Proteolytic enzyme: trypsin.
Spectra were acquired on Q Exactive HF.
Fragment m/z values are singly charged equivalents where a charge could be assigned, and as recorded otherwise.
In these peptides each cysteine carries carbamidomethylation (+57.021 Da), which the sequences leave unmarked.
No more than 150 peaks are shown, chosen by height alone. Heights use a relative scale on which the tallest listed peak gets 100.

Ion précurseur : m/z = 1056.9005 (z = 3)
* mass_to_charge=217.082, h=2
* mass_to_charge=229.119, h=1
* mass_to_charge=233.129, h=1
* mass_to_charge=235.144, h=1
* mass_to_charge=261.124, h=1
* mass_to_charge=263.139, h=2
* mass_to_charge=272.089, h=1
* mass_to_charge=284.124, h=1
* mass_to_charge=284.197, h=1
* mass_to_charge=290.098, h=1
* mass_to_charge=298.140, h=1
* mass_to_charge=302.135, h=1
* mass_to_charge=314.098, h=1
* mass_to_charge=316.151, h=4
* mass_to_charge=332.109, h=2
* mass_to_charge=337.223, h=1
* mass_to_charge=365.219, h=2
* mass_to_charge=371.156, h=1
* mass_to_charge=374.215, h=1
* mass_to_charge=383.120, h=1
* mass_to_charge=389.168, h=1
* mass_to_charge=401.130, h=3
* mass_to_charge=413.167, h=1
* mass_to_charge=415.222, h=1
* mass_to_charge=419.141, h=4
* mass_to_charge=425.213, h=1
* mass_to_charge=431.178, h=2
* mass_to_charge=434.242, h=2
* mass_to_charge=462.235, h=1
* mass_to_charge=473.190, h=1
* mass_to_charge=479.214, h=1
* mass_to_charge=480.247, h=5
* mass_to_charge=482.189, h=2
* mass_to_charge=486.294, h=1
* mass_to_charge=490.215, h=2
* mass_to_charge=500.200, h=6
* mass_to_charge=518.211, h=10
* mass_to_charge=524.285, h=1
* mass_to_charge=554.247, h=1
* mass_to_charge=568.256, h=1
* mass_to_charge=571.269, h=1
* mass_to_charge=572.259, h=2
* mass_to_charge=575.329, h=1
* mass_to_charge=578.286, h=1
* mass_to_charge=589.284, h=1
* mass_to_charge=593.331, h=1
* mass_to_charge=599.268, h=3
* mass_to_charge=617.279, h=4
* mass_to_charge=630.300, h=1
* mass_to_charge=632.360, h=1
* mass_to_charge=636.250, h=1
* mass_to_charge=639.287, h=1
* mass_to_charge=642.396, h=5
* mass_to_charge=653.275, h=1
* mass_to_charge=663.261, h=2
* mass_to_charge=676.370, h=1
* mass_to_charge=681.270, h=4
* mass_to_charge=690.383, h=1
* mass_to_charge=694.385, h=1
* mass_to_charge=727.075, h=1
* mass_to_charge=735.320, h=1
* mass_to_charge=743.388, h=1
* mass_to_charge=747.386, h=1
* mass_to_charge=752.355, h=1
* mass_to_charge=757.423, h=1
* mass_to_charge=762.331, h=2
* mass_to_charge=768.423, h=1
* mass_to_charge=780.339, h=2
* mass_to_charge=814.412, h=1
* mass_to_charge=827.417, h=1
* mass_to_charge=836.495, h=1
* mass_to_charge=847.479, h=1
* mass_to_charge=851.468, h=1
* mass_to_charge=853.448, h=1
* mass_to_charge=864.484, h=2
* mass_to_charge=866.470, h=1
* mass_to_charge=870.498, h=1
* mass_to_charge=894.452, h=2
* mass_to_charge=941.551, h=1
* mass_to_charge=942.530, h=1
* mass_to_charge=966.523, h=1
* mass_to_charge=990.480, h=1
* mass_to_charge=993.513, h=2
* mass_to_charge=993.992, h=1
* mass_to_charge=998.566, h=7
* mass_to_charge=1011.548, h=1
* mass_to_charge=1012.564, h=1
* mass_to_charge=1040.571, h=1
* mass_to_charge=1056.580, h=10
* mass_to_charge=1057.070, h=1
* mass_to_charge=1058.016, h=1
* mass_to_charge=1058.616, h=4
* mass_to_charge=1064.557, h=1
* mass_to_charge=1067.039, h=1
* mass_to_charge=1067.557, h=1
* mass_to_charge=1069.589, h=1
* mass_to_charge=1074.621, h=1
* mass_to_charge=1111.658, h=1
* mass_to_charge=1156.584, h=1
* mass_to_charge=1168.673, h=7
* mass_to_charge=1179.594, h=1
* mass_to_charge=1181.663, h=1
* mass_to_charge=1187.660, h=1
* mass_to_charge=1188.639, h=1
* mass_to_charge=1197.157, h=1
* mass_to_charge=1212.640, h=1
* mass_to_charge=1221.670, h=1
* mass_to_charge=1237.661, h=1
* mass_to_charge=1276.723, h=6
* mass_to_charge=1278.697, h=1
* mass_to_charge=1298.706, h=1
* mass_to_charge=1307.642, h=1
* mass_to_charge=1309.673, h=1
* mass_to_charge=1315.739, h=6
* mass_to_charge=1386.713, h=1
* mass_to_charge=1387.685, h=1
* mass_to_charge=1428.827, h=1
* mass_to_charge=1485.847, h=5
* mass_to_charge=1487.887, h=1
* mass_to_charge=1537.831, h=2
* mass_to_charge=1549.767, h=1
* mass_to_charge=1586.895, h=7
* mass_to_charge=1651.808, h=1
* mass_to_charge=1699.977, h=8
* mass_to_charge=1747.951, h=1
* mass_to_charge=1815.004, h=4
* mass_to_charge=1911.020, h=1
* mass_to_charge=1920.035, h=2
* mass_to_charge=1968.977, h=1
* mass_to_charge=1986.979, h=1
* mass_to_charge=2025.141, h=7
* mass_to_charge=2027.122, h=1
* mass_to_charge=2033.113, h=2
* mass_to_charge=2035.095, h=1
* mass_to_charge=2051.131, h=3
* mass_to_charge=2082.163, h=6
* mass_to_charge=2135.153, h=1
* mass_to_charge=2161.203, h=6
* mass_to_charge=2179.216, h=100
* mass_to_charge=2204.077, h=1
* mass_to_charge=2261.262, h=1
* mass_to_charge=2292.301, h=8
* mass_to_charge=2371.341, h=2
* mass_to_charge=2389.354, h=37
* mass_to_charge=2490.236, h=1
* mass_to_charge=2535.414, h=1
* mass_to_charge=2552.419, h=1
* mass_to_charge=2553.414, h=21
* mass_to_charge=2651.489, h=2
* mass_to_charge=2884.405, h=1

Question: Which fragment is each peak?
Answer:
2179.216,y21
2389.354,y23
518.211,b5
1699.977,y16
2292.301,y22
1168.673,y11
998.566,y9
2025.141,y19
1586.895,y15
2161.203,y21-H2O
1315.739,y12
500.200,b5-H2O
2082.163,y20
1276.723,y24^2
642.396,y5
1485.847,y14
480.247,internal-PGPLD
316.151,internal-SEV
617.279,b6
1815.004,y17
419.141,internal-SDSE
599.268,b6-H2O
490.215,a5
2651.489,y25
217.082,internal-SE
780.339,b7
365.219,internal-PLPG
431.178,internal-DSEV
2371.341,y23-H2O
762.331,b7-H2O
332.109,internal-DSE
263.139,internal-VY
486.294,y4
261.124,internal-YP
1428.827,y13
302.135,b3
298.140,internal-SEV-H2O
389.168,b4
870.498,y7
589.284,a6
757.423,y6
290.098,internal-SDS
990.480,b9
314.098,internal-DSE-H2O
229.119,internal-EV
371.156,b4-H2O
284.124,b3-H2O
235.144,internal-VY-CO
593.331,internal-PGPLDL
479.214,internal-SEVY
272.089,internal-SDS-H2O
941.551,y8
1111.658,y10
1298.706,y12-NH3
2552.419,y24
233.129,internal-YP-CO

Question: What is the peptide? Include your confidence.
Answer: VSDSEVYPLPGPLDLTGLFGIGALDRPELK - 0.99

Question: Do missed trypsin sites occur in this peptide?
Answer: Missed sites: 0.

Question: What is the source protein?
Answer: Polyphosphate kinase (ppk, A0ABY3Z0C2), residues 381 to 410.